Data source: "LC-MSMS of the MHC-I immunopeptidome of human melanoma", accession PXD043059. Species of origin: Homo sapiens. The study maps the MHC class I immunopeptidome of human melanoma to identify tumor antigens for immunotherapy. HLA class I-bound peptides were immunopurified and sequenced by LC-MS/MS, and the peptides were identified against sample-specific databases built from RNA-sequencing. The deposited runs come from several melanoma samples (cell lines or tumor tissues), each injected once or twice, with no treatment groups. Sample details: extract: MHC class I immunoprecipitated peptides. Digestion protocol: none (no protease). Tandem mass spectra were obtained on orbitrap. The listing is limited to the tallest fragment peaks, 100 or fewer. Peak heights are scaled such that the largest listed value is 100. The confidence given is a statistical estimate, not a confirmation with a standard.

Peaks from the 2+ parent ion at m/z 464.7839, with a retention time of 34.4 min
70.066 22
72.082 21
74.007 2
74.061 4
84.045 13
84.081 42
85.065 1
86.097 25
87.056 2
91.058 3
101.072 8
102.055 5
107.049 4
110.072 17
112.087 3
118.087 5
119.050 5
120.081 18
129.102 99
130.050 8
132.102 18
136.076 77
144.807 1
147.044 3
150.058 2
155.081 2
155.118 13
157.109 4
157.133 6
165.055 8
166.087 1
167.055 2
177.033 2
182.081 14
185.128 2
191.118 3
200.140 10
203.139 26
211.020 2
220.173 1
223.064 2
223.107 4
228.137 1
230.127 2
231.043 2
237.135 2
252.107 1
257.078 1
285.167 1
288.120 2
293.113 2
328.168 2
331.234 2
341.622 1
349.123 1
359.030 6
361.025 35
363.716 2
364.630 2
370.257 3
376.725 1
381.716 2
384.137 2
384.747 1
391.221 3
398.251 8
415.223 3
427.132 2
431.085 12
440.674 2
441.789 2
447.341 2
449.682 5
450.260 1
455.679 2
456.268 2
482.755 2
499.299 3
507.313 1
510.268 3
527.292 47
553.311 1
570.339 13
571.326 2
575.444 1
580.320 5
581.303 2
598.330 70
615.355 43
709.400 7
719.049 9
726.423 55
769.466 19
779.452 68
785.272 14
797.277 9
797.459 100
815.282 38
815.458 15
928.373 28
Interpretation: RQIEAKAL
Confidence: secure
Modified residues: none; Formula: C40H73N13O12; Monoisotopic mass: 927.5502 Da; Precursor error: +3.3 ppm; From protein: Late secretory pathway protein AVL9 homolog (AVL9, Q8NBF6); Organism: Homo sapiens
Labelled peaks: 84.05 imm. E-18, 84.08 imm. K-17, 86.10 imm. L/I, 101.07 imm. Q, 102.06 imm. E, 112.09 imm. R-17, 132.10 y1, 185.13 y2-18, 203.14 y2, 285.17 b2, 331.23 y3, 363.72 b6^2+, 370.26 a3, 398.25 b3, 456.27 precursor-17^2+, 499.30 a4, 510.27 b4-17, 527.29 b4, 570.34 a5, 580.32 b5-18, 581.30 b5-17, 598.33 b5, 709.40 b6-17, 726.42 b6, 769.47 a7, 779.45 b7-18, 797.46 b7